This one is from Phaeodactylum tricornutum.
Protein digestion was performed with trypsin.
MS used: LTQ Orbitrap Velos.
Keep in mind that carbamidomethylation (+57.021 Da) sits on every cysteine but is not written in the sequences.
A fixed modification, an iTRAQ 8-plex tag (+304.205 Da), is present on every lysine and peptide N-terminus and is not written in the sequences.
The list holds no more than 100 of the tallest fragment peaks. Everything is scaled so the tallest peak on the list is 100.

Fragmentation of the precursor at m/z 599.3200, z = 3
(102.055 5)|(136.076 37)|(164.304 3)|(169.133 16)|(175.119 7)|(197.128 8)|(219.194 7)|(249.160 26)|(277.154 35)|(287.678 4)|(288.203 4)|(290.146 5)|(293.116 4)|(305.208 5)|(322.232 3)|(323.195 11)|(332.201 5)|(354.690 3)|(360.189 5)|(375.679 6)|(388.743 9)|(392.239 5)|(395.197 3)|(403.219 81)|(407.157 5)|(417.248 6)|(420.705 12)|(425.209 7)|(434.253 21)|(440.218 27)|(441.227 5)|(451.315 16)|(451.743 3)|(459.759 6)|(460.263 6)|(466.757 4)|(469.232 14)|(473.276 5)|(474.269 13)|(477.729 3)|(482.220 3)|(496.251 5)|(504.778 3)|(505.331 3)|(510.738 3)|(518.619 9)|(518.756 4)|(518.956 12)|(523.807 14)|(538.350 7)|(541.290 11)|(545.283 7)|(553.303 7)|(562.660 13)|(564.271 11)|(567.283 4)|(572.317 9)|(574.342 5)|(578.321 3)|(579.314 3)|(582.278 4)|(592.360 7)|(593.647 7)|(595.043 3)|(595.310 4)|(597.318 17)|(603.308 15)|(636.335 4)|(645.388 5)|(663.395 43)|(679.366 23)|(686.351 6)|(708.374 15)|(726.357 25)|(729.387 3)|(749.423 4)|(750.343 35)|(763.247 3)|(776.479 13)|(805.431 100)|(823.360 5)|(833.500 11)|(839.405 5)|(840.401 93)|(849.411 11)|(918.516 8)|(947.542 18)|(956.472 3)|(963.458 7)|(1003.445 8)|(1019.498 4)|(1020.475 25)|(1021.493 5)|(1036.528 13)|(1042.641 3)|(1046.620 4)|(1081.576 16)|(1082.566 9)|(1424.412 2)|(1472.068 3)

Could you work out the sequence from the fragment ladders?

Precursor record: m/z 599.3200 | charge 3+ | neutral mass 1794.938 Da.

The y ions, taken from the C-terminus, build up from water plus a proton (19.018):
y1 175.119: +156.101 = R
y2 290.146: +115.027 = D
y4 474.269: +184.123 = a gap that fits A + L/I (order open)
y5 603.308: +129.039 = E
y6 750.343: +147.035 = M(+15.99)
y7 849.411: +99.068 = V
y8 963.458: +114.047 = N
y9 1020.475: +57.017 = G
Whole peptide (MH+) minus the last y ion: 775.47 = an unread stretch

With a proton (1.007) as the starting point, the b ladder from the N-terminus reads:
b1 392.239: +391.232 = S with the terminal +304.21
b2 505.331: +113.092 = L/I
b3 592.360: +87.029 = S
b4 663.395: +71.035 = A
b5 776.479: +113.084 = L/I
b6 833.500: +57.021 = G
b7 947.542: +114.042 = N
b8 1046.620: +99.078 = V

The steps fix SLSALGNVM[Oxidation]E[184.123 Da]DR, where a mass stands for residues that they leave open. Each L may be isoleucine.

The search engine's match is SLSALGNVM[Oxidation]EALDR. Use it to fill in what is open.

AL weighs 184.121, for the gap of 184.123.
Whole peptide: calculated 1794.945 Da, measured 1794.938.

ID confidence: confident
Assignments: 102.055 is Imm-E, 175.119 is y1, 290.146 is y2, 375.679 is y6^2, 392.239 is b1, 425.209 is y7^2, 474.269 is y4, 505.331 is b2, 510.738 is y9^2, 567.283 is y10^2, 574.342 is b3-H2O, 592.360 is b3, 593.647 is precursor-NH3^3, 603.308 is y5, 645.388 is b4-H2O, 663.395 is b4, 750.343 is y6, 776.479 is b5, 833.500 is b6, 849.411 is y7, 947.542 is b7, 956.472 is y9-CH4SO, 963.458 is y8, 1003.445 is y9-NH3, 1020.475 is y9, 1046.620 is b8